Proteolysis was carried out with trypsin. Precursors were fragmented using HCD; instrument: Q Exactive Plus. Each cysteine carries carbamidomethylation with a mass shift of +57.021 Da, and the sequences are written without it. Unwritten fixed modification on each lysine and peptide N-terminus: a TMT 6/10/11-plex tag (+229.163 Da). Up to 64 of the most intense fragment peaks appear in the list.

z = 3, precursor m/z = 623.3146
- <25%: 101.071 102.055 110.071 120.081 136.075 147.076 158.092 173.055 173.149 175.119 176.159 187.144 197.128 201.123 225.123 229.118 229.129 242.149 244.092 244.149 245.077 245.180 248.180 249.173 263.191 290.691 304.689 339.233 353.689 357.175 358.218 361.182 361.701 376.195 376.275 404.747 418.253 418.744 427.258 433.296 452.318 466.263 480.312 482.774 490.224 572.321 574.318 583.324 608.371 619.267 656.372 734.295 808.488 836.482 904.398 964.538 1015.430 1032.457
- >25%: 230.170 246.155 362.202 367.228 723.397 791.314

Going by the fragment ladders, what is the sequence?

Precursor: m/z 623.3146; charge: 3+; neutral mass: 1866.922 Da.

The y series is read from the C-terminus and starts from water plus a proton (19.018):
y1 175.119: +156.101 = R
y2 246.155: +71.036 = A
y3 361.182: +115.027 = D
y4 490.224: +129.042 = E
y5 619.267: +129.043 = E
y6 734.295: +115.028 = D
y7 791.314: +57.019 = G
y8 904.398: +113.084 = L/I
y9 1032.457: +128.059 = Q
End of the y ladder to MH+: 835.47 = a gap that this step does not resolve

b ions, from the N-terminus, starting at a proton (1.007):
b1 367.228: +366.221 = H with the terminal +229.16
b2 480.312: +113.084 = L/I
b3 608.371: +128.059 = Q
b4 723.397: +115.026 = D
b5 836.482: +113.085 = L/I
b6 964.538: +128.056 = Q

The peptide matched here is HLQDLQLGDEEDAR; its mass is calculated as 1866.927 Da. Telling L from I takes more than these masses.

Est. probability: 0.99
Ion assignments: 175.119 is y1 +R, 246.155 is y2 +A, 361.182 is y3 +D, 490.224 is y4 +E, 619.267 is y5 +E, 734.295 is y6 +D, 791.314 is y7 +G, 904.398 is y8 +L, 1032.457 is y9 +Q, 367.228 is b1 +H, 480.312 is b2 +L, 608.371 is b3 +Q, 304.689 is b3++, 723.397 is b4 +D, 362.202 is b4++, 836.482 is b5 +L, 418.744 is b5++, 964.538 is b6 +Q, 482.774 is b6++, 158.092 is y1-NH3, 229.129 is y2-NH3, 1015.430 is y9-NH3, 353.689 is b4-NH3++, 339.233 is a1, 452.318 is a2, 808.488 is a5, 173.055 is internal GD, 201.123 is internal DL-CO, 229.118 is internal DL, 242.149 is internal LQ, 244.092 is internal QD, 245.077 is internal DE, 357.175 is internal LQD, 101.071 is imm. Q, 102.055 is imm. E, 110.071 is imm. H, 230.170 is whole tag